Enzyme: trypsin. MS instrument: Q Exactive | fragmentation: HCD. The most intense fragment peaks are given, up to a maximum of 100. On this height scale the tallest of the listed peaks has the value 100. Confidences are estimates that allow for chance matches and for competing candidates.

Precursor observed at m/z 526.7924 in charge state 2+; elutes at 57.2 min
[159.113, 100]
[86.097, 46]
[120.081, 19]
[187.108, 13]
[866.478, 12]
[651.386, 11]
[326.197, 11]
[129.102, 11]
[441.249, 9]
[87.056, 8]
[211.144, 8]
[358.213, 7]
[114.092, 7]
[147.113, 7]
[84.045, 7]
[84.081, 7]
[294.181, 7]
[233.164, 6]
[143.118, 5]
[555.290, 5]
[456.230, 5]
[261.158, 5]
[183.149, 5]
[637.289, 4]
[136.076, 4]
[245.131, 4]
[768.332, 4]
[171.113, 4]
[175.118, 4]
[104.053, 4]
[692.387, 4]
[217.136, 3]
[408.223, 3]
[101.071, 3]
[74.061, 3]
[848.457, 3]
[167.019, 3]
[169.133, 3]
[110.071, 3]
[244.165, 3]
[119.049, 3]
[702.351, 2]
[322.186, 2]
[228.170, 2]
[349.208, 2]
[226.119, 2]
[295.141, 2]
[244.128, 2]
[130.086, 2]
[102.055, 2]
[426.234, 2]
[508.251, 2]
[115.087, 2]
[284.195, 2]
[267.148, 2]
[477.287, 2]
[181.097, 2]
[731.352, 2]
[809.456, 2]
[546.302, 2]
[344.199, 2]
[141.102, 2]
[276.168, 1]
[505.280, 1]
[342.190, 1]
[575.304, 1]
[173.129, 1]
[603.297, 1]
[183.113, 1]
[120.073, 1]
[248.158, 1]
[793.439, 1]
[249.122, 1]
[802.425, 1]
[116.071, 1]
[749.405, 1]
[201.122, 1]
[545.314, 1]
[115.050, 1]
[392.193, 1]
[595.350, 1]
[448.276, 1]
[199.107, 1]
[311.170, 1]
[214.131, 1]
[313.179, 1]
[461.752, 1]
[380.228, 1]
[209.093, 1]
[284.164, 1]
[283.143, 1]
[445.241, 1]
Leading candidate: SVGGTPLFFK, 0.99
Chemical formula: C51H77N11O13; Matched intensity: 69%
Ions assigned:
- T immonium, 74.061
- K-NH3 immonium, 84.081
- L/I immonium, 86.097
- GG-CO internal, 87.056
- GG internal, 115.050
- F immonium, 120.081
- y1-H2O, 129.102
- y1-NH3, 130.086
- y1, 147.113
- a2, 159.113
- TP-CO internal, 171.113
- TP-H2O internal, 181.097
- PL-CO internal, 183.149
- b2, 187.108
- TP internal, 199.107
- PL internal, 211.144
- b3-H2O, 226.119
- LF-CO internal, 233.164
- b3, 244.128
- LF internal, 261.158
- FF-CO internal, 267.148
- b4-H2O, 283.143
- y2, 294.181
- FF internal, 295.141
- y5++, 326.197
- PLF internal, 358.213
- y3, 441.249
- PLFF internal, 505.280
- y5, 651.386
- y7, 809.456
- y8, 866.478